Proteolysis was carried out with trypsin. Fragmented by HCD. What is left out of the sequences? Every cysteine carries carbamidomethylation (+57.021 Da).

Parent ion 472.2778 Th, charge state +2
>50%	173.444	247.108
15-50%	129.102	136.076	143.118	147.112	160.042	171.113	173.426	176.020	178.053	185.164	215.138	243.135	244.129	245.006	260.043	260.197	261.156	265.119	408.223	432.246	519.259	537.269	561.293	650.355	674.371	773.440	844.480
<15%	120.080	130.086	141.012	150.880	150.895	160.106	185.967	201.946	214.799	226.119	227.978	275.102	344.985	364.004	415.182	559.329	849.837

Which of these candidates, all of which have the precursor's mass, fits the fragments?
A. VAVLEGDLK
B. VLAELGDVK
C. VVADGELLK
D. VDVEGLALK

A
b and y ion matches: 8 for A, 2 for B, 4 for C and 3 for D.

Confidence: near certain
Explained peaks: 129.102 [y(1)-H2O] | 130.086 [y(1)-NH3] | 143.118 [a(2)] | 147.112 [y(1)] | 171.113 [b(2)] | 260.197 [y(2)] | 415.182 [internal LEGD] | 432.246 [y(4)] | 561.293 [y(5)] | 674.371 [y(6)] | 773.440 [y(7)] | 844.480 [y(8)]